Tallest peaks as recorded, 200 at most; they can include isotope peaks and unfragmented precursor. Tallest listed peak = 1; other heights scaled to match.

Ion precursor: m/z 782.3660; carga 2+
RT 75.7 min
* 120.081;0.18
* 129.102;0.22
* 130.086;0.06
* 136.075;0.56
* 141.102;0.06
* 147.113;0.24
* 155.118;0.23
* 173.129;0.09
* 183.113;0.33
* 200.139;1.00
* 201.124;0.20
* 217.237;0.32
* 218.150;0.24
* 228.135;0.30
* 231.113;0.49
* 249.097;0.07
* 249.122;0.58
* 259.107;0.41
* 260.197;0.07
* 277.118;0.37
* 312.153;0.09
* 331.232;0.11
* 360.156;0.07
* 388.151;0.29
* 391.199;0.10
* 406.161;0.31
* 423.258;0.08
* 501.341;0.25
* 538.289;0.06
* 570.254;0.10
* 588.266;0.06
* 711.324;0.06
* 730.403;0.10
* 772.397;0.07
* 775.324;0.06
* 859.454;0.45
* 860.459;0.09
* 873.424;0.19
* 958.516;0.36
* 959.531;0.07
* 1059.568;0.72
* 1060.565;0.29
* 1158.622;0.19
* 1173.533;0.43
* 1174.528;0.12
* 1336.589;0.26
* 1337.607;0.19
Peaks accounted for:
120.081,imm F
129.102,y1-H2O
130.086,y1-NH3
136.075,imm Y
147.113,y1
200.139,a2
228.135,b2
260.197,y2
391.199,b3
423.258,y3
538.289,y4
772.397,y6
775.324,b7-NH3
873.424,y7
1173.533,y10
1174.528,y10 iso1
1336.589,y11
Best match: NLYGDQTSFDYLK
Est. probability: 90%
PTMs: none | Formula: C71H102N16O24 | Calculated monoisotopic mass: 1562.7253 Da | Intensity explained: 36% | Cleavages seen: 8 of 12 | From protein: pullulanase (pulA, A0AAX1K2T8) | Protein positions: 305-317 | Observed mass: 1562.717 Da
Probably mixed in: EFEVTVENDGIIAK, 2+, precursor 782.40. Ions: y2 218.150, b2 277.118, y3 331.232, b3 406.161, y5 501.341, y8 859.454, y9 958.516, y10 1059.568

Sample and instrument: The sample comes from Streptococcus mutans serotype C. Recorded for this sample: material: cytoplasmic membrane; medium: Terleckyj defined medium; genotype: sfp deletion. The peptides come from proteins digested with trypsin. The data come from Q Exactive HF.